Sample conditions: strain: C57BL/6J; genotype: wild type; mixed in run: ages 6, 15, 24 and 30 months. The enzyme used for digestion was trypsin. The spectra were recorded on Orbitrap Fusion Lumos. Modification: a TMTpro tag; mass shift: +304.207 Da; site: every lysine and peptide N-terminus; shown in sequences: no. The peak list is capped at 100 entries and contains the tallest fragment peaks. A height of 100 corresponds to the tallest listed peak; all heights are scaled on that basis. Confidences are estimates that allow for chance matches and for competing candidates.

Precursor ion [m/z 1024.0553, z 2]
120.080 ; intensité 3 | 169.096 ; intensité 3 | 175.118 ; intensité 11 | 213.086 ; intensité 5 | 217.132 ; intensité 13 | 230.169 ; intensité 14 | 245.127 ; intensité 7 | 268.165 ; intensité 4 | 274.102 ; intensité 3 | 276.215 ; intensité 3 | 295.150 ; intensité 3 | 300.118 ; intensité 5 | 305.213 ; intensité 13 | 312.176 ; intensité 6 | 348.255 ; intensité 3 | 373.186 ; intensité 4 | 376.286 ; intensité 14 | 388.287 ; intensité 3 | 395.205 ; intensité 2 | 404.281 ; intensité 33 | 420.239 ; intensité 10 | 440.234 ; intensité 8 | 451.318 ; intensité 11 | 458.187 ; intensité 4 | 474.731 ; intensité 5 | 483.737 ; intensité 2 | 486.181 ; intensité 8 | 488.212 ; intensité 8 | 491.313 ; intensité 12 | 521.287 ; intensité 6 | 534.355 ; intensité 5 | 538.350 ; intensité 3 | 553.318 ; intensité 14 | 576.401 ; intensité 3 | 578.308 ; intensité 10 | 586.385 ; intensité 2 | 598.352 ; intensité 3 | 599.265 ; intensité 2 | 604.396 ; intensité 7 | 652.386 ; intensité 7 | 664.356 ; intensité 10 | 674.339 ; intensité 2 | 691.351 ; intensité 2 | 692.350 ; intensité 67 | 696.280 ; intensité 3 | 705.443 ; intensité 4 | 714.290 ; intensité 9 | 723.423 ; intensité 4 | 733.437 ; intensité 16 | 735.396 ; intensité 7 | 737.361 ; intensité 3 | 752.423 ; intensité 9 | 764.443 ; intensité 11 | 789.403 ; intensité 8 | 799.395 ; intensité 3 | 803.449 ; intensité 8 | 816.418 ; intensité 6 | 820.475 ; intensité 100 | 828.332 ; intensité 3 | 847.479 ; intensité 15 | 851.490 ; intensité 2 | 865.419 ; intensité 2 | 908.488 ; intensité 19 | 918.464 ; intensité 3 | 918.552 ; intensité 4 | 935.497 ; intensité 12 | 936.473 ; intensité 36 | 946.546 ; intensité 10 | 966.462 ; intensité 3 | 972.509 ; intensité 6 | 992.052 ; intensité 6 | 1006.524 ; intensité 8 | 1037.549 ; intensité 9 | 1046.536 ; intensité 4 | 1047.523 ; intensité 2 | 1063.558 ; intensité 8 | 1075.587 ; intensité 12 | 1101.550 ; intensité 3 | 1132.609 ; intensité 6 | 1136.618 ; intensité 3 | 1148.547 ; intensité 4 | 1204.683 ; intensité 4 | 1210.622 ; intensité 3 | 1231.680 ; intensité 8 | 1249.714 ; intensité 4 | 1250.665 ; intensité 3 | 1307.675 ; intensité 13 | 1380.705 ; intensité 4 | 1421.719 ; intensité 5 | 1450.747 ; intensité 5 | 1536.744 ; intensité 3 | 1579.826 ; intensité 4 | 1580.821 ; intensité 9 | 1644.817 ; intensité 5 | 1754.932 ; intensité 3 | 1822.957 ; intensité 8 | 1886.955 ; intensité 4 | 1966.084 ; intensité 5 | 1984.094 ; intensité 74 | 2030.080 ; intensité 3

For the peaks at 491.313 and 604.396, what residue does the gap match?
The step is 113.083; leucine or isoleucine (L/I) has residue mass 113.084 and matches it.

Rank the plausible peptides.
VSLENVEGVW[Dioxidation]M[Oxidation]K
ID confidence: 0.90
Competing matches: none close

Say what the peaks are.
  404.281 b1
  733.437 b4
  847.479 b5
  376.286 a1
  305.213 tag ion
  1075.587 b7
  491.313 b2
  451.318 y1
  946.546 b6
  752.423 y3-CH4SO
  1037.549 y6-CH4SO
  1231.680 b9
  604.396 b3
  816.418 y3
  972.509 y5
  1132.609 b8
  992.052 precursor-CH4SO^2+
  534.355 y2-CH4SO
  918.552 a6
  1579.826 y11-CH4SO
  705.443 a4
  1250.665 y8-CH4SO
  576.401 a3
  598.352 y2
  799.395 y3-NH3
  1136.618 y7-CH4SO
  1101.550 y6
  851.490 y4-CH4SO
  586.385 b3-H2O

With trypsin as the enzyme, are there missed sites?
Zero.

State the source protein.
Titin (Ttn, A2ASS6), residues 2385 to 2396.